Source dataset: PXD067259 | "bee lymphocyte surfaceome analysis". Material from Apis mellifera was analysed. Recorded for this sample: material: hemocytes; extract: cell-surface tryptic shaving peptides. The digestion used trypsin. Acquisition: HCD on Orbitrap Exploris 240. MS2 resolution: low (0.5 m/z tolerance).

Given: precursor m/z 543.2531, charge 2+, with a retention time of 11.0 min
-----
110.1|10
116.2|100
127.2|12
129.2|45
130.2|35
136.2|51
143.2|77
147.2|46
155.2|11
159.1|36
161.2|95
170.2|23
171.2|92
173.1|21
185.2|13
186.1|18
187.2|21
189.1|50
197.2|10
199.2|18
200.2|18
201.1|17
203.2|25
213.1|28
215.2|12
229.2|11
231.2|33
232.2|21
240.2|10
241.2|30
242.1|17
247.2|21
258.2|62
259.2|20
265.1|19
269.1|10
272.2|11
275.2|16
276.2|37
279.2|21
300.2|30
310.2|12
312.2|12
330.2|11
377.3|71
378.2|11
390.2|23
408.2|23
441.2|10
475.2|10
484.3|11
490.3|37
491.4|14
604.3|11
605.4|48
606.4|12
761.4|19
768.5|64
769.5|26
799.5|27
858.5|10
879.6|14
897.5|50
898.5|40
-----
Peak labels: y1+ +K = 147.2; y2+ +E = 276.2; y3+ +T = 377.3; y4+ +L = 490.3; y5+ +D = 605.4; y6+ +Y = 768.5; y7+ +E = 897.5; b2+ +ST = 189.1; y1-H2O+ = 129.2; b2-H2O+ = 171.2; b3-H2O+ = 300.2; a2+ = 161.2; immonium Y = 136.2; y3+ isotope = 378.2; y4+ isotope = 491.4; y5+ isotope = 606.4; y6+ isotope = 769.5
Proposed sequence: STEYDLTEK
ID confidence: 0.99
Modified residues: none | Formula: C46H72N10O20 | Calculated mass: 1084.4924 Da | Mass error: -0.7 ppm | Explained intensity: 43% | Bonds covered: 7 of 8 | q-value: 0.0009 | Protein: 60S ribosomal protein L3 (LOC552445, A0A7M7TG21) | Location: 304-312